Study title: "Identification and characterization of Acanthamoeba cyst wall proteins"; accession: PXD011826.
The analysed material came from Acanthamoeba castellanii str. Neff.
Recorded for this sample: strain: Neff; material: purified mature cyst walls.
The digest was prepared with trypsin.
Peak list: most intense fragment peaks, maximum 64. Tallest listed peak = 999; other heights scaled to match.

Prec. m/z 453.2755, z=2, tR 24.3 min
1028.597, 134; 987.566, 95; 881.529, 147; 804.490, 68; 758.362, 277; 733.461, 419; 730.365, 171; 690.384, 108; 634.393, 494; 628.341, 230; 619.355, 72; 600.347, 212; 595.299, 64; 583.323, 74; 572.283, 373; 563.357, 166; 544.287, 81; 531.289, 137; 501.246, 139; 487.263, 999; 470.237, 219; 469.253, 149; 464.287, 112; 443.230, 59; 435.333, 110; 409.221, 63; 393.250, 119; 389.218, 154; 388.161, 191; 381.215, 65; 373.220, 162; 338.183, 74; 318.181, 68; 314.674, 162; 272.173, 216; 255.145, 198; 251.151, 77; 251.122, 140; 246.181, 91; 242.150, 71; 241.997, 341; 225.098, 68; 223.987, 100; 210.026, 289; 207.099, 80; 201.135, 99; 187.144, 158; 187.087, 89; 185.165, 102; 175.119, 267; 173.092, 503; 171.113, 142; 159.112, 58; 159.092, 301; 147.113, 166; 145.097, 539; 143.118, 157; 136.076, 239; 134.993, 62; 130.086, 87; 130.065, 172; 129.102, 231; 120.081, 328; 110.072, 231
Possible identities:
1) TAVAVAFVK	near certain, 99%
Modifications: none
Elemental formula: C43H72N10O11
Monoisotopic mass: 904.5382 Da
Share of listed intensity explained: 30%
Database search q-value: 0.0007
Protein match: Ribosomal protein S9, putative (ACA1_268880, L8H2M8)
Protein positions: 22-30
Protein's organism: Acanthamoeba castellanii
Residues whose order the peaks leave open: T1-A2
Annotation:
F immonium	120.081
y1-H2O	129.102
y1-NH3	130.086
a2	145.097
y1	147.113
b2	173.092
AVA internal	242.150
y2	246.181
VAF internal	318.181
AVAF internal	389.218
y3	393.250
y4	464.287
y5	563.357
y6	634.393
y7	733.461
Probably co-isolated: YSHLAWINTPR/3 at m/z 453.24, with y1 175.119, y2 272.173, y3 373.220, b3 388.161, y4 487.263, b4 501.246, b5 572.283, y5 600.347, b6 758.362